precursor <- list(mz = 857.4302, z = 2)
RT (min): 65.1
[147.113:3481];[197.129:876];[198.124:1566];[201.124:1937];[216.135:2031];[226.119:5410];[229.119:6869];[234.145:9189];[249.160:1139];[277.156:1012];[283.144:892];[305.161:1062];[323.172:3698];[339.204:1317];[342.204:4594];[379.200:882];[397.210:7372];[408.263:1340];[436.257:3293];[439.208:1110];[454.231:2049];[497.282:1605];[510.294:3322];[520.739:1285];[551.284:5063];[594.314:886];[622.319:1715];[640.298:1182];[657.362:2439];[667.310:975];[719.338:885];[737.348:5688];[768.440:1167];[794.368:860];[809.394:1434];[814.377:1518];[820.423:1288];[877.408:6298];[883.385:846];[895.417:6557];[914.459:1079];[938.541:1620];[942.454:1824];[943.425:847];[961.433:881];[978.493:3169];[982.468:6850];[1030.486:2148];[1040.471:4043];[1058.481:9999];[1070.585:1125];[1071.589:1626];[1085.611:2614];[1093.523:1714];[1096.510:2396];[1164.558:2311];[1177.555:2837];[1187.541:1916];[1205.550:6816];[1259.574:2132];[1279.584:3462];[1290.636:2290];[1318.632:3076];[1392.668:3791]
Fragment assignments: 147.113 y1; 234.145 y2; 667.310 y7; 814.377 y8; 982.468 y10; 1096.510 y11; 1259.574 y12; 229.119 b2; 342.204 b3; 216.135 y2-H2O; 201.124 a2
Potential peptides:
1. VELLYNPAFCSAATSK (0.99)
Mods: none | Elemental formula: C77H120N18O24S | Matched intensity: 24% | Cleavages seen: 9 of 15 | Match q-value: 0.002 | Source protein: Complement C3 (C3, A0A6J2C6Z1) | Location: 863-878 | Residues the ladder does not order: V1-E2, P7-A8, C10-T14

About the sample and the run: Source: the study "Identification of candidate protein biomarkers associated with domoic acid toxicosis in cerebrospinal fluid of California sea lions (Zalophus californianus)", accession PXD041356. In terms of species, the sample is from Zalophus californianus. Sample details: material: cerebrospinal fluid; setting: stranded animals in rehabilitation, collected post-mortem. The proteins had been digested by trypsin. The spectra were recorded on Orbitrap Fusion Lumos.